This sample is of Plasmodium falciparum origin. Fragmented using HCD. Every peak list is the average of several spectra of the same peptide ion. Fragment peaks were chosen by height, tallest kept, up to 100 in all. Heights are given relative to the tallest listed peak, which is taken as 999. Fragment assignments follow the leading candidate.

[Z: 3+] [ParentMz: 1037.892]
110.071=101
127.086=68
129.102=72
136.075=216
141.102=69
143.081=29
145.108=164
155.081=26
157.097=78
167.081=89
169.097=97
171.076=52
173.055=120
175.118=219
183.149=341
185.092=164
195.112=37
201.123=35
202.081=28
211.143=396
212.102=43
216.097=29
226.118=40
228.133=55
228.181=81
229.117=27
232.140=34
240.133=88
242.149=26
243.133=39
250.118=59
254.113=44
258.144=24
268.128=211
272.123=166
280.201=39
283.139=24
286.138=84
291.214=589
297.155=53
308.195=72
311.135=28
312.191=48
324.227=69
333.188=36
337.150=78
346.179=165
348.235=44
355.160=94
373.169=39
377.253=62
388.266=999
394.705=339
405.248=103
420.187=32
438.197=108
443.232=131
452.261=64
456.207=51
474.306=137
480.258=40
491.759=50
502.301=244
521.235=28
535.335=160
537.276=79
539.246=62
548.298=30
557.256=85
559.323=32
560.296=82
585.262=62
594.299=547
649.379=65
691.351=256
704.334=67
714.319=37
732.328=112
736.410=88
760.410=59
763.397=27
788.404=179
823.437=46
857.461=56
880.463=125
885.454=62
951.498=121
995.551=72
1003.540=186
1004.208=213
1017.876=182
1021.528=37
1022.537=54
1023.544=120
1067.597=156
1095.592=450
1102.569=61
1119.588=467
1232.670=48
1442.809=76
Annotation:
127.086 → int(GP-CO)
141.102 → int(PA-CO)
143.081 → int(AA)
145.108 → whole tag
155.081 → int(GP)
157.097 → int(PS-CO)
167.081 → int(PS-H2O)
169.097 → int(PA)
183.149 → int(PL-CO)
185.092 → int(PS)
195.112 → int(PP)
202.081 → int(SN)
211.143 → int(PL)
212.102 → int(GGP)
216.097 → int(AGS)
232.140 → b1
240.133 → int(PAA)
268.128 → int(PST-H2O)
286.138 → int(PST)
291.214 → y1
297.155 → int(PAAG)
308.195 → int(PPL)
312.191 → int(TPI)
324.227 → int(PII)
333.188 → b2
373.169 → int(PSTS)
388.266 → y2
405.248 → int(PPPL)
452.261 → a3
480.258 → b3
502.301 → int(PPPPL)
535.335 → y3
537.276 → b4
560.296 → y10++
594.299 → b5
649.379 → y4
691.351 → b6
736.410 → y5
760.410 → a7
788.404 → b7
823.437 → y6
857.461 → y16-H2O++
880.463 → y7
885.454 → b8
951.498 → y8
1022.537 → y9
1067.597 → a10
1095.592 → b10
1102.569 → y10-NH3
1119.588 → y10
1232.670 → y11
1442.809 → y13
First choice: (itraq4)-STFGGPPPPLPSTSTTPIIPAAGSSNFPK(itraq4) [near certain]
Mods: an iTRAQ 4-plex tag on the N-terminus and an iTRAQ 4-plex tag on K29; Elemental formula: C137[13C]6H223N33[15N]2O42; Bonds covered: 21 of 28; Residues whose order the peaks leave open: P9-L10, P11-T16, P17-I18